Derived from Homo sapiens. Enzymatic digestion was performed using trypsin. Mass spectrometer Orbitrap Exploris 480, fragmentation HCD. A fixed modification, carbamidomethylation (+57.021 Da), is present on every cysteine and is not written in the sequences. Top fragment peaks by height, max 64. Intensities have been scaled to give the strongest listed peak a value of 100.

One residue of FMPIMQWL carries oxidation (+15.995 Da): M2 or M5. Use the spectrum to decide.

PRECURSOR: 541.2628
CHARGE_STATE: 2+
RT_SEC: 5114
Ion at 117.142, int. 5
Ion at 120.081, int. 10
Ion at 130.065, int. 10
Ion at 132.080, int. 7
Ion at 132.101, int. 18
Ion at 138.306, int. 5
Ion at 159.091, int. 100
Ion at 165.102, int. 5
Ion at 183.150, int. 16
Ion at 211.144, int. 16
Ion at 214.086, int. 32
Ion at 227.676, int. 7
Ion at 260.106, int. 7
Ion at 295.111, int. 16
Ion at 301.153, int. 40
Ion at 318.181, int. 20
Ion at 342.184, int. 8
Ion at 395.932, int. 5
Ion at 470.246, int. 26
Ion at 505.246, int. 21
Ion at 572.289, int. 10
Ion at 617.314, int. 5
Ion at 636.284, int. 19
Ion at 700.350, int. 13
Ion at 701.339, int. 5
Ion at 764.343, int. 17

The modification is placed on M2, which gives FM[Oxidation]PIMQWL. The ion evidence from b2 at 295.111 and b4 at 505.246 matches a modified M2 and not a modification on M5.

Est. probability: 95%
Ion assignments: 120.081: imm. F | 132.101: y1 | 159.091: imm. W | 183.150: internal PI-CO | 211.144: internal PI | 260.106: internal MQ | 295.111: b2 | 318.181: y2 | 342.184: internal PIM | 505.246: b4 | 572.289: b5-CH4SO | 636.284: b5 | 700.350: b6-CH4SO | 764.343: b6